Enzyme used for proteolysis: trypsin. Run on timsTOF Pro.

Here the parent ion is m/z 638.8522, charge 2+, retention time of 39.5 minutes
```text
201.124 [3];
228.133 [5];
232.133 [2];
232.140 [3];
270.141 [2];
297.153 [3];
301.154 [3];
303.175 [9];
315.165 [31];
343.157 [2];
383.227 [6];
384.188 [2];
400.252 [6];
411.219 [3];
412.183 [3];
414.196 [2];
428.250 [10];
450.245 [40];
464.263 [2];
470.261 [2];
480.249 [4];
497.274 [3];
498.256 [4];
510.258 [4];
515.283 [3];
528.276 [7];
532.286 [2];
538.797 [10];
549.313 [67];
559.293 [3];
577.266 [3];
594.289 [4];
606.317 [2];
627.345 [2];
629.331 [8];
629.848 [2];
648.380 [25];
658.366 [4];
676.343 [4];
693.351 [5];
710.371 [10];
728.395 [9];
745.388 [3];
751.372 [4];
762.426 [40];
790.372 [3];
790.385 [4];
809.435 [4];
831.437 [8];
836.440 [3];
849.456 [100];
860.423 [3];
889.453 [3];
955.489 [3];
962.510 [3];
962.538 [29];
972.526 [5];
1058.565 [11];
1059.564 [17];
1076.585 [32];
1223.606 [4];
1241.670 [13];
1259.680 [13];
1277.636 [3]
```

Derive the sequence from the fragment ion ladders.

The neutral mass calculated from the precursor m/z 638.8522 and charge 2+ is 1275.690 Da.

y ladder from the C-terminus, baseline water + proton = 19.018:
y2 232.140: +213.122 = perhaps G + R, or N + V (order unknown)
y3 303.175: +71.035 = A
y4 450.245: +147.070 = F
y5 549.313: +99.068 = V
y6 648.380: +99.067 = V
y7 762.426: +114.046 = N
y8 849.456: +87.030 = S
y9 962.538: +113.082 = L/I
y10 1076.585: +114.047 = N
What is left from the last y ion to MH+: 200.11 = perhaps L/I + S, or T + V (order unknown)

b series, reading in from the N-terminus, initial value a proton (1.007):
b2 201.124: +200.117 = perhaps L/I + S, or T + V (order unknown)
b3 315.165: +114.041 = N
b4 428.250: +113.085 = L/I
b5 515.283: +87.033 = S
b6 629.331: +114.048 = N
b7 728.395: +99.064 = V

These steps get as far as [200.117]NLSNVVFA[213.122], leaving the gaps open. L is written for L/I.

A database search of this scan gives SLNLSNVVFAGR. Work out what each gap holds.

200.117: SL, 200.116 by calculation
213.122: GR, 213.123 by calculation
Peptide mass: 1275.694 Da (calculated).

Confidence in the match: 0.99
Fragment annotation:
849.456 y8
549.313 y5
762.426 y7
450.245 y4
1076.585 y10
315.165 b3
962.538 y9
648.380 y6
1059.564 y10-NH3
1058.565 y10-H2O
428.250 b4
538.797 y10++
710.371 b7-H2O
303.175 y3
728.395 b7
629.331 b6
831.437 y8-H2O
400.252 a4
228.133 internal LN
498.256 b5-NH3
497.274 b5-H2O
297.153 b3-H2O
411.219 b4-NH3
515.283 b5
232.140 y2
201.124 b2
745.388 y7-NH3
532.286 y5-NH3
629.848 precursor-H2O++